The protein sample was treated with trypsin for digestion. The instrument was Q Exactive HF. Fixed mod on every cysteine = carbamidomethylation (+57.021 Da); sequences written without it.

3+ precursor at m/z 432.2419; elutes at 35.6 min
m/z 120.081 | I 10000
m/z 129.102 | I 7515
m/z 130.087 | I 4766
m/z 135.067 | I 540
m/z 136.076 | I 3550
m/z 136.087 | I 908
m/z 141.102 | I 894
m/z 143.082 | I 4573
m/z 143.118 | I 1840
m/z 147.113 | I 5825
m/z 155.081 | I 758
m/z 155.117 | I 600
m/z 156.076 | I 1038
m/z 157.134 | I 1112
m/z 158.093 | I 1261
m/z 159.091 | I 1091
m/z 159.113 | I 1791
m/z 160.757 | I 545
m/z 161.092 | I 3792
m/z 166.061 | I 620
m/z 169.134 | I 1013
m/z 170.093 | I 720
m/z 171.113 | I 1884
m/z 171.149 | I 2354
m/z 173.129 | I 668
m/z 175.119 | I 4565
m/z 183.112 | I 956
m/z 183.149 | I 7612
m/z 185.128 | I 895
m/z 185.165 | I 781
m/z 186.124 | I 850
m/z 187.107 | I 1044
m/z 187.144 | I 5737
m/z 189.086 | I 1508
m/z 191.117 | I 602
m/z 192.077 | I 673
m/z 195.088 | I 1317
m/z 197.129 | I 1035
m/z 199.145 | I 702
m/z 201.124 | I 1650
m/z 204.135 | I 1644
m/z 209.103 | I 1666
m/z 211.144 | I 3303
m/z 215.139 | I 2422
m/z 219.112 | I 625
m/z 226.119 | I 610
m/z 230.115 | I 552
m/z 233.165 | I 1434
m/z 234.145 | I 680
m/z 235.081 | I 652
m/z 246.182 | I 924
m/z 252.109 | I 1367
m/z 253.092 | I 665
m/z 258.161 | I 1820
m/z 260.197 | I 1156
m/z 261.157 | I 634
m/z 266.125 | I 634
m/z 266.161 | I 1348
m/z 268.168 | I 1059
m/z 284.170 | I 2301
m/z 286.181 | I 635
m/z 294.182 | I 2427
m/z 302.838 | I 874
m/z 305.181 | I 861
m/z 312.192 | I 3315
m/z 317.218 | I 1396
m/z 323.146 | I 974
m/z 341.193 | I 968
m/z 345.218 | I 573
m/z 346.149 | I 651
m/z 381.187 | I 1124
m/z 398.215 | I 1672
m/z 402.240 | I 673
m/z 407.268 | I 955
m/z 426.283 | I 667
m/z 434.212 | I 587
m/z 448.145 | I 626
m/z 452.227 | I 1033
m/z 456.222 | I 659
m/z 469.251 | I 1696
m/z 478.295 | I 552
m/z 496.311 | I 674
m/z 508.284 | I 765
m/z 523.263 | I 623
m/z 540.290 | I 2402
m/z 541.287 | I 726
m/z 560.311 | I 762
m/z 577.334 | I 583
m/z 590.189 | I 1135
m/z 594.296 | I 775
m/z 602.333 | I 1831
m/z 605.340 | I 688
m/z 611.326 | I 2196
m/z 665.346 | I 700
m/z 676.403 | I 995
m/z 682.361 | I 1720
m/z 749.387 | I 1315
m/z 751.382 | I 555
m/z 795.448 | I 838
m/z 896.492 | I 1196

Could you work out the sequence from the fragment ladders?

Precursor (3+) at m/z 432.2419: neutral mass 1293.704 Da.

We read the y series from the C-terminus, starting from water plus a proton (19.018):
y1 147.113: +128.095 = K
y2 284.170: +137.057 = H
y3 398.215: +114.045 = N
y4 469.251: +71.036 = A
y5 540.290: +71.039 = A
y6 611.326: +71.036 = A
y7 682.361: +71.035 = A
y8 795.448: +113.087 = L/I
y9 896.492: +101.044 = T
Last y ion to MH+: 398.22 = unidentified residues

What the steps support is <gap 398.22>TLAAAANHK; they leave the rest open. Any L could be I.

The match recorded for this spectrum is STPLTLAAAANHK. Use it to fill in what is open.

STPL accounts for the 398.22 gap (calc. 398.217).
Peptide mass: 1293.704 Da (calculated).

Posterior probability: 0.99
Interpreted peaks:
| m/z | ion |
|---|---|
| 147.113 | y1 +K |
| 284.170 | y2 +H |
| 398.215 | y3 +N |
| 469.251 | y4 +A |
| 540.290 | y5 +A |
| 611.326 | y6 +A |
| 682.361 | y7 +A |
| 795.448 | y8 +L |
| 896.492 | y9 +T |
| 189.086 | b2 +ST |
| 129.102 | y1-H2O |
| 130.087 | y1-NH3 |
| 266.161 | y2-H2O |
| 381.187 | y3-NH3 |
| 452.227 | y4-NH3 |
| 523.263 | y5-NH3 |
| 594.296 | y6-NH3 |
| 665.346 | y7-NH3 |
| 161.092 | a2 |
| 294.182 | internal TPL-H2O |
| 312.192 | internal TPL |
| 323.146 | internal ANH |
| 496.311 | internal PLTLA |